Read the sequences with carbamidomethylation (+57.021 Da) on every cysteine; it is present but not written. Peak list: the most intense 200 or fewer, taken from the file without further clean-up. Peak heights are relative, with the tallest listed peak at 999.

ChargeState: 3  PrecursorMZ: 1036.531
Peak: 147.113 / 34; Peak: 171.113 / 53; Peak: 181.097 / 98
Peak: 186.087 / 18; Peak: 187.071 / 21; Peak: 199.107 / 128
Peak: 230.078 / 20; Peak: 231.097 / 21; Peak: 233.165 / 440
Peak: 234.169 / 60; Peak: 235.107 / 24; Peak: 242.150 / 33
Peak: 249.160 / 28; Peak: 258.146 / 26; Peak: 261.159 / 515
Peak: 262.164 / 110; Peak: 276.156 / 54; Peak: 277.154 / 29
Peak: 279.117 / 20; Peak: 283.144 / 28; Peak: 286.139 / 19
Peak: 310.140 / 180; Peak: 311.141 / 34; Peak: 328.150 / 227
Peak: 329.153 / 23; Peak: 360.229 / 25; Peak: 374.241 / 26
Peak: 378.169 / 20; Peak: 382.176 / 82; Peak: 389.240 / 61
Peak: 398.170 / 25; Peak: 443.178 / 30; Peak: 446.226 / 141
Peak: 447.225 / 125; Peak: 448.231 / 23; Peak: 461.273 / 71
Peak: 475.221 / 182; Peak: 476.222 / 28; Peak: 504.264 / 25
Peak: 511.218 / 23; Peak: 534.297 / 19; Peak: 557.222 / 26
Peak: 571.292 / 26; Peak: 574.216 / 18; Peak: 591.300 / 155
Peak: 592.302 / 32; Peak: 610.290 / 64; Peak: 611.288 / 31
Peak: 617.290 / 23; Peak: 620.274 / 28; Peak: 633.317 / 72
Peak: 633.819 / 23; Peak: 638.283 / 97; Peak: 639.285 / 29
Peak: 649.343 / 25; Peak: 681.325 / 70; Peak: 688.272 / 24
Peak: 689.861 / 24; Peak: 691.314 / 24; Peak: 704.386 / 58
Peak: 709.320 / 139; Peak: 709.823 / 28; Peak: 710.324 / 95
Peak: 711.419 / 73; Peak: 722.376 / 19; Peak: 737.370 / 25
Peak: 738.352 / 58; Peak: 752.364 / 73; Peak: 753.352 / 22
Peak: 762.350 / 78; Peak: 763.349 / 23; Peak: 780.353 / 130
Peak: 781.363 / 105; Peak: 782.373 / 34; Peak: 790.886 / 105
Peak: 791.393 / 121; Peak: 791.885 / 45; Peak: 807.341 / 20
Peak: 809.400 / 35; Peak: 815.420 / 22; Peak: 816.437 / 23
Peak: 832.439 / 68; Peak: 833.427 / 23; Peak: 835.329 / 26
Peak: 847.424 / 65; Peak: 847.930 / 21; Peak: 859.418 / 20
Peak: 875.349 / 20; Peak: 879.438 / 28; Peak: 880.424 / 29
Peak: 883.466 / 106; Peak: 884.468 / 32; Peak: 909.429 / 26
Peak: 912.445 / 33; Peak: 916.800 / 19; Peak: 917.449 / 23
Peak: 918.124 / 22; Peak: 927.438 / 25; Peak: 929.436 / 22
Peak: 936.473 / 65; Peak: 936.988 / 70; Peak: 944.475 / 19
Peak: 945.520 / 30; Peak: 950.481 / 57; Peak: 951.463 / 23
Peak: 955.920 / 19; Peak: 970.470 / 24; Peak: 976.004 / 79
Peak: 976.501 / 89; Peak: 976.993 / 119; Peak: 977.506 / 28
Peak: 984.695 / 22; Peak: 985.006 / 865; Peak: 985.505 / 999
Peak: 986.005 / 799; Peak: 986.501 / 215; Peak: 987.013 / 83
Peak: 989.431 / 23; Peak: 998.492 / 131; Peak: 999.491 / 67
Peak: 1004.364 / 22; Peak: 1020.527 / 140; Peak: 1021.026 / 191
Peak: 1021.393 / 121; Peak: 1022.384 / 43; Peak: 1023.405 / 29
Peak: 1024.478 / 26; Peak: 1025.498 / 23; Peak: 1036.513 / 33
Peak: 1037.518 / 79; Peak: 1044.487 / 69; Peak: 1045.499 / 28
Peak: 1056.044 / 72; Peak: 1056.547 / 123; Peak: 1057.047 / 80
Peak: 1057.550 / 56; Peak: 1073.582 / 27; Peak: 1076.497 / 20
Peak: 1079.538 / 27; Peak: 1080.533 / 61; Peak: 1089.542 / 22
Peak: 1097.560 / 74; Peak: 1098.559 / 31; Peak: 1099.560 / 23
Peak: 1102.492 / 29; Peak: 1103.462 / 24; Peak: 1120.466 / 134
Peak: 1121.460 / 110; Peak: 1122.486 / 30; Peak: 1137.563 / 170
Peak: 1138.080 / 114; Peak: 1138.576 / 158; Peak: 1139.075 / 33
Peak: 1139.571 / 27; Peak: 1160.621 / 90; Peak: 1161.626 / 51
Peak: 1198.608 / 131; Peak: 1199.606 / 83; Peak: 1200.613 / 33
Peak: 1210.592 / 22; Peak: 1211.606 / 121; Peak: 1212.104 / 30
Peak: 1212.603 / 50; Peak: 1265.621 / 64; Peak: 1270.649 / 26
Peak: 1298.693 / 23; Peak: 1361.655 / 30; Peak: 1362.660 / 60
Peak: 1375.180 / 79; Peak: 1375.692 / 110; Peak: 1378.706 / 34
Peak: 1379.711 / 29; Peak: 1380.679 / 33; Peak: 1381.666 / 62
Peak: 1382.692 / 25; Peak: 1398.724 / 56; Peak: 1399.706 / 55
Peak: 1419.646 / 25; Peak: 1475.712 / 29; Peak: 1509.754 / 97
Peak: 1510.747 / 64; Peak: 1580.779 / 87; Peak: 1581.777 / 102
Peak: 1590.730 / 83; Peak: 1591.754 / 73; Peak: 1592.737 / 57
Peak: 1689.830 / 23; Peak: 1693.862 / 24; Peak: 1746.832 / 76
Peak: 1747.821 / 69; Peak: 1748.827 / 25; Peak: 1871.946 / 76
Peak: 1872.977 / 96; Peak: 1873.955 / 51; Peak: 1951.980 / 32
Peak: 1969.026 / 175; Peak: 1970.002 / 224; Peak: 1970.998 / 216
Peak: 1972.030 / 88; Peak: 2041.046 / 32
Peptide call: FIVPTEFYAAPPTFQTHSQIQISDIEK
Assignment confidence: 99%
Next best: none
Mods: none
Elemental formula: C145H215N33O43
Cleavages seen: 20 of 26
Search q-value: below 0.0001
Protein: Penicillin-binding protein 1B (mrcB, Q6MI27)
Residues: 67-93
Species: Bdellovibrio bacteriovorus
Neutral mass: 3106.571 Da
Order taken from the database: F1-I2, P4-F7, P12-F14
Fragment matches:
| m/z | ion |
|---|---|
| 985.505 | y17(2+)+i |
| 985.006 | y17(2+) |
| 986.005 | y17(2+)+2i |
| 261.159 | b2 |
| 233.165 | a2 |
| 328.150 | int PTE |
| 986.501 | y17(2+)+3i |
| 1021.026 | y18(2+)+i |
| 475.221 | int PTEF |
| 310.140 | int PTE-H2O |
| 1969.026 | y17 |
| 1137.563 | y20(2+) |
| 591.300 | y5 |
| 1020.527 | y18(2+) |
| 709.320 | int PTEFYA |
| 1056.547 | y9-NH3 |
| 262.164 | b2+i |
| 1581.777 | b14 |
| 1509.754 | y13-NH3 |
| 638.283 | int PTEFY |
| 710.324 | int PTEFYA+i |
| 1160.621 | y10 |
| 976.501 | y17-H2O(2+)+i |
| 382.176 | int FYA |
| 976.004 | y17-H2O(2+) |
| 1871.946 | y16 |
| 1056.044 | y19(2+) |
| 832.439 | y7 |
| 936.473 | y16(2+) |
| 1510.747 | y13-NH3+i |
| 389.240 | y3 |
| 234.169 | a2+i |
| 704.386 | y6 |
| 1057.550 | y9-NH3+i |
| 1398.724 | y12 |
| 276.156 | y2 |
| 1161.626 | y10+i |
| 311.141 | int PTE-H2O+i |
| 147.113 | y1 |
| 1951.980 | y17-NH3 |
| 592.302 | y5+i |
| 945.520 | y8 |
| 639.285 | int PTEFY+i |
| 476.222 | int PTEF+i |
| 879.438 | y15-NH3(2+) |
| 1073.582 | y9 |
| 571.292 | int PPTFQ |
| 258.146 | y2-H2O |
| 360.229 | b3 |
| 649.343 | y11(2+) |
| 504.264 | y4 |
| 511.218 | int EFYA |
| 816.437 | b7-H2O |
| 329.153 | int PTE+i |
| 815.420 | y7-NH3 |
| 378.169 | int TEF |

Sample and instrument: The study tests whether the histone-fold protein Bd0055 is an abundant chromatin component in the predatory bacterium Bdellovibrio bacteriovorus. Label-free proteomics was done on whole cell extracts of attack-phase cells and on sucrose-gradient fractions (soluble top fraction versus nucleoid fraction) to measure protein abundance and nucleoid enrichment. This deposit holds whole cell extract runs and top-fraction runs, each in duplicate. Sample conditions: organism: Bdellovibrio bacteriovorus; material: cells; extract: whole cell extract; method: Q Exactive, HCD, 120 min gradient. The proteins had been digested by trypsin. The spectra were recorded with HCD fragmentation.